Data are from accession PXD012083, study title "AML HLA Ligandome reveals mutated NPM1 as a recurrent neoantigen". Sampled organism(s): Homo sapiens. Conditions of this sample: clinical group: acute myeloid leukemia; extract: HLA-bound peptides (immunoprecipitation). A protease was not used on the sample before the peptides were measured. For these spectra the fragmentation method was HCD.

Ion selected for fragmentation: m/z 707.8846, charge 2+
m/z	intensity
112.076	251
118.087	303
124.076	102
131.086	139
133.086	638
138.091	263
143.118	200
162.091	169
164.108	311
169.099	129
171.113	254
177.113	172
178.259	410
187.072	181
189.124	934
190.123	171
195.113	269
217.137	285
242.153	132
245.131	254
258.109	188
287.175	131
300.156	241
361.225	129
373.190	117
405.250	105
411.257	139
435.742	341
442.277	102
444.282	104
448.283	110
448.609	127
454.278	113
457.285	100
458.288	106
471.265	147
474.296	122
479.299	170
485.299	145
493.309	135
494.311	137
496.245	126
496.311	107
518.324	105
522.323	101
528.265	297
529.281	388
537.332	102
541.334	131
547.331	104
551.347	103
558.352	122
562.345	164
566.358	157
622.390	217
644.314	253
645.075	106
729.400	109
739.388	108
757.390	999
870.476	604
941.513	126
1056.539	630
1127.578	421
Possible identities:
1. MLQGVDLLADAVAV	0.99
PTMs: none | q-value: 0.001 | Taxon: Homo sapiens | Precursor neutral mass: 1413.755 Da
Peak assignments: y1 = 118.087; y2 = 189.124; b2 = 245.131; b3 = 373.190; b5 = 529.281; b6 = 644.314; b7 = 757.390; b8 = 870.476; b9 = 941.513; b10 = 1056.539; b11 = 1127.578; y2-H2O = 171.113; b7-H2O = 739.388; a2 = 217.137; a7 = 729.400; internal-ADA = 258.109; internal-LAD = 300.156